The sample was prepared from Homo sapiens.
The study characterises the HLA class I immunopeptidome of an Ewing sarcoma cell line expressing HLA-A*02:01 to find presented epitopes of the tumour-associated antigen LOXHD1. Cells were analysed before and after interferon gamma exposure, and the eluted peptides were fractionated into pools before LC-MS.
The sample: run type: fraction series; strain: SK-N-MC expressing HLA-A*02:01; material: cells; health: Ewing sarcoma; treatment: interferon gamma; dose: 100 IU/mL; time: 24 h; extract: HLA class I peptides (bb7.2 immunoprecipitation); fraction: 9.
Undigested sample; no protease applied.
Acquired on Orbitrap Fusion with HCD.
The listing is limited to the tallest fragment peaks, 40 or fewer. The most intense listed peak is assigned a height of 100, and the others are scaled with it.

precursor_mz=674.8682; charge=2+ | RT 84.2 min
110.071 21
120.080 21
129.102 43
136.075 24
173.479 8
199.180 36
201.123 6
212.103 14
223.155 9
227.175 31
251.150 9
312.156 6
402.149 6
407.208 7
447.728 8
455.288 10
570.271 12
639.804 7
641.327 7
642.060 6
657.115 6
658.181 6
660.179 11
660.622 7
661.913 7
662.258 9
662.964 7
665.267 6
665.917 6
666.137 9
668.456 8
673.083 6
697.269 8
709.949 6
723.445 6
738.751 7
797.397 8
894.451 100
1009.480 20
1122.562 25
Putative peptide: LLLDPNIYRTM
Probability correct: 99%
Alternative assignments: none
Calculated mass: 1347.7221 Da; Precursor mass error: -0.2 ppm; Intensity explained: 53%; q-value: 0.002; Protein match: Zinc finger protein AEBP2 (AEBP2, Q6ZN18); Position in protein: 486-496; Taxon: Homo sapiens; Observed mass: 1347.722 Da; Residues whose order the peaks leave open: N6-I7, R9-M11
Fragment ions:
110.071 21 none
120.080 21 none
129.102 43 none
136.075 24 imm(Y)
173.479 8 none
199.180 36 a2
201.123 6 none
212.103 14 internal PN
223.155 9 none
227.175 31 b2
251.150 9 none
312.156 6 none
402.149 6 none
407.208 7 y3
447.728 8 y7²⁺
455.288 10 b4
570.271 12 y4
639.804 7 none
641.327 7 none
642.060 6 none
657.115 6 none
658.181 6 none
660.179 11 none
660.622 7 none
661.913 7 none
662.258 9 none
662.964 7 none
665.267 6 none
665.917 6 none
666.137 9 none
668.456 8 none
673.083 6 none
697.269 8 none
709.949 6 none
723.445 6 none
738.751 7 none
797.397 8 y6
894.451 100 y7
1009.480 20 y8
1122.562 25 y9